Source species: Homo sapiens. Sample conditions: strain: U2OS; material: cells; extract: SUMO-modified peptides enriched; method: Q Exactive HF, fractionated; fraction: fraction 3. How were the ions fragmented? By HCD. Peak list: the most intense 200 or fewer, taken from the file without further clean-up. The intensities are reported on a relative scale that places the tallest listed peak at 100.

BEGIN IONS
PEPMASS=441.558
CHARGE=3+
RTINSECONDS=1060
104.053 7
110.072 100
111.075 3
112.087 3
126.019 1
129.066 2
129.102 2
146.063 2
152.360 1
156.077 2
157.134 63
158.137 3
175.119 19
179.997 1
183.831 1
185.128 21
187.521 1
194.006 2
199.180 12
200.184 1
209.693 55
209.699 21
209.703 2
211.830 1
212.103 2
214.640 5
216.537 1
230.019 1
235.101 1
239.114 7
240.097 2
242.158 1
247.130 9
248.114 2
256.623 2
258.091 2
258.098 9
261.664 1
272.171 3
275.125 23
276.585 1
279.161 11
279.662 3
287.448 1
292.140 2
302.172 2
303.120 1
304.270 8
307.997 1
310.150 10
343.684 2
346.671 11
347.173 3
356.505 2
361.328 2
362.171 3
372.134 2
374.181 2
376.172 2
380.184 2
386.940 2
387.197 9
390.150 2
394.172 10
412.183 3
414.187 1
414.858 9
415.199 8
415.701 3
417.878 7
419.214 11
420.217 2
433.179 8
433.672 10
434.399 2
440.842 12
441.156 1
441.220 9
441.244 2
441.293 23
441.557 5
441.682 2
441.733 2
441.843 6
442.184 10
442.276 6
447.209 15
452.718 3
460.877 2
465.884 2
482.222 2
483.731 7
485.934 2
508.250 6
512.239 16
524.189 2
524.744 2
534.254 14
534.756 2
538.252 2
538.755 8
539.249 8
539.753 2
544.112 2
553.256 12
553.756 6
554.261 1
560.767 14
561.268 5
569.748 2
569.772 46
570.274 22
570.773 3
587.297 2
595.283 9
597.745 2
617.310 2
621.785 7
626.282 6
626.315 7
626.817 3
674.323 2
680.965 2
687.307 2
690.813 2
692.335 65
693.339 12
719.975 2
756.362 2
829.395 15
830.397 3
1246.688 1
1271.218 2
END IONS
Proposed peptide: ALATHHPSAFDR 99%
Mods: none | Chemical formula: C58H87N19O17 | Calculated mass: 1321.6527 Da | Protein match: BCL11 transcription factor A (BCL11A, Q9H165) | Stretches of unproven order: A9-D11
Fragment ions:
110.072 → immonium H
111.075 → immonium H 13C
112.087 → immonium R-NH3
157.134 → a2
158.137 → a2 13C
175.119 → y1
185.128 → b2
239.114 → internal TH
247.130 → internal HH-CO
275.125 → internal HH
292.140 → internal ATH-H2O
310.150 → internal ATH
346.671 → y6²⁺
347.173 → y6²⁺ 13C
356.505 → y9³⁺
376.172 → internal THH
380.184 → y10³⁺
415.199 → y7²⁺
415.701 → y7²⁺ 13C
417.878 → y11³⁺
441.557 → parent³⁺
447.209 → internal ATHH
483.731 → y8²⁺
508.250 → y4
534.254 → y9²⁺
534.756 → y9²⁺ 13C
560.767 → y10-H2O²⁺
561.268 → y10-H2O²⁺ 13C
569.772 → y10²⁺
570.274 → y10²⁺ 13C
570.773 → y10²⁺ 13C2
595.283 → y5
617.310 → y11-H2O²⁺
626.315 → y11²⁺
626.817 → y11²⁺ 13C
674.323 → y6-H2O
692.335 → y6
693.339 → y6 13C
829.395 → y7
830.397 → y7 13C